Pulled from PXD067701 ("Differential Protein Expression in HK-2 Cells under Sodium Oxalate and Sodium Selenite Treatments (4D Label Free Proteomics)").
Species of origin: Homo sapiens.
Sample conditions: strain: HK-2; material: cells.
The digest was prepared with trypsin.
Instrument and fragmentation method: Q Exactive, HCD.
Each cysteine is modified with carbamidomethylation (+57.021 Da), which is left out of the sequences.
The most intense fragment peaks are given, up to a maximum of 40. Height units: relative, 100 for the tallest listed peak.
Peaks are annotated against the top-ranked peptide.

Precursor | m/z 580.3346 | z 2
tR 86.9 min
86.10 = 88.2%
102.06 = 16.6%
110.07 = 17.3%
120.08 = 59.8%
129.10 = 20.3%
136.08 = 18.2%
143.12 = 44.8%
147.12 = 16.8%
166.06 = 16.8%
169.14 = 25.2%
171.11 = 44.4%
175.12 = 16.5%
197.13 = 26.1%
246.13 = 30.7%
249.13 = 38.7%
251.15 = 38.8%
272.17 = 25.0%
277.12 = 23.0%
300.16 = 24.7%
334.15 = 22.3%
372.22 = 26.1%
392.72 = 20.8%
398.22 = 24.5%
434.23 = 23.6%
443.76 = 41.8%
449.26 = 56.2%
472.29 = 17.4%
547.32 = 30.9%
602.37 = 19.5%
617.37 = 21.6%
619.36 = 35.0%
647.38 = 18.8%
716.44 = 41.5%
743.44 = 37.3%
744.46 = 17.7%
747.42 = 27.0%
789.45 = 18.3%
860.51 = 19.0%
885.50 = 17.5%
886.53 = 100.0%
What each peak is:
- y1 +R, 175.12
- y2 +P, 272.17
- y4 +SI, 472.29
- y5 +F, 619.36
- y6 +Q, 747.42
- y7 +L, 860.51
- b2 +GL, 171.11
- b3 +E, 300.16
- a2, 143.12
- imm. L/I, 86.10
- imm. E, 102.06
- imm. F, 120.08
Sequences that fit:
1) GLELQFSIPR (99%)
Modified residues: none | Intensity explained: 34% | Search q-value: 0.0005 | Organism: Homo sapiens